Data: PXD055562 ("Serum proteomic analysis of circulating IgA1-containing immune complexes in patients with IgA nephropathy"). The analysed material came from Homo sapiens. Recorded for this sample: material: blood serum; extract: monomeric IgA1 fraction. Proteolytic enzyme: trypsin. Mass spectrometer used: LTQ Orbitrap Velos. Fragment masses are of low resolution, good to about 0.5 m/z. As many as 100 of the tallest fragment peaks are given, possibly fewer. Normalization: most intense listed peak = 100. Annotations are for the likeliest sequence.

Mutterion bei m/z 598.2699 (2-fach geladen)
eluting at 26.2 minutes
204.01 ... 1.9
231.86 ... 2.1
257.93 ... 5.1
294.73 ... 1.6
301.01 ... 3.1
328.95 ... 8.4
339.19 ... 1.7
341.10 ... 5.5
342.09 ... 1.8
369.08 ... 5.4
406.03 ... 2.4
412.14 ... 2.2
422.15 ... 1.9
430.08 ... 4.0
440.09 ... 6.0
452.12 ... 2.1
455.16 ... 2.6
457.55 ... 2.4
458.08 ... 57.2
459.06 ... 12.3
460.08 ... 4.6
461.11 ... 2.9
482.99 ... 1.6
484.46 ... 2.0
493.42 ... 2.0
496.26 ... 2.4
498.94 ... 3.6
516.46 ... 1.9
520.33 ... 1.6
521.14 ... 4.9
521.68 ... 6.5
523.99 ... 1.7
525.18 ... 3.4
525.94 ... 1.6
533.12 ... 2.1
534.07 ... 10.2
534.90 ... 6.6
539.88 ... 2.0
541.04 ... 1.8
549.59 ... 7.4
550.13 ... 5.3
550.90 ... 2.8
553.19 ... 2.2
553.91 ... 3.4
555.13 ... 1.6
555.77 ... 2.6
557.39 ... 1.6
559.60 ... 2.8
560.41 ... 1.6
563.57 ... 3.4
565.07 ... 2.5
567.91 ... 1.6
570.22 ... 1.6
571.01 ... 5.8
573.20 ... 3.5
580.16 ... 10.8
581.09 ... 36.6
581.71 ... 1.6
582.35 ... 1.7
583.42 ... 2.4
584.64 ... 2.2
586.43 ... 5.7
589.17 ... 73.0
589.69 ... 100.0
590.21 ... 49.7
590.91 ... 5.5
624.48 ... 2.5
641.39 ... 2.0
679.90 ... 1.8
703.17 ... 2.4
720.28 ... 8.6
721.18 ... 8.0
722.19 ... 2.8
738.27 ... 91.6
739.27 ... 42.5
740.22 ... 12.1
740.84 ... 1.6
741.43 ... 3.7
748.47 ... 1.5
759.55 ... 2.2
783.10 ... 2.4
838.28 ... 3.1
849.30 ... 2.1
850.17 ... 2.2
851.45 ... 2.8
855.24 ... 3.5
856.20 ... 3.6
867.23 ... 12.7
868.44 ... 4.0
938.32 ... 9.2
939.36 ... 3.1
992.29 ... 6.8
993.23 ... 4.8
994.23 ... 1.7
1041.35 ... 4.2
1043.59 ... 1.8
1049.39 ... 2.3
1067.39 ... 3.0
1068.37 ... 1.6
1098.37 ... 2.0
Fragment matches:
| m/z | ion |
|---|---|
| 738.27 | y6 |
| 589.17 | p-H2O 2+ |
| 458.08 | b5 |
| 739.27 | y6 iso1 |
| 867.23 | y7 |
| 459.06 | b5 iso1 |
| 938.32 | y8 |
| 720.28 | y6-H2O |
| 328.95 | b4 |
| 992.29 | b9 |
| 440.09 | b5-H2O |
| 341.10 | y3 |
| 257.93 | b3 |
| 521.14 | y9 2+ |
| 993.23 | b9 iso1 |
| 1041.35 | y9 |
| 430.08 | a5 |
| 855.24 | b8 |
| 838.28 | b8-NH3 |
| 301.01 | a4 |
| 939.36 | y8 iso1 |
| 455.16 | y4 |
| 1049.39 | b10 |
| 849.30 | y7-H2O |
| 1098.37 | y10 |
Match: PGCAEPWNHGK
Confidence in the match: 99%
Modifications: none
Formula: C52H74N16O15S
Calculated mass: 1194.5240 Da
Precursor mass error: +1.0 ppm
Explained intensity: 48%
Bonds covered: 9 of 10
Observed mass: 1194.525 Da
Termini: one end was not made by the enzyme
Order not shown by the fragments: P6-W7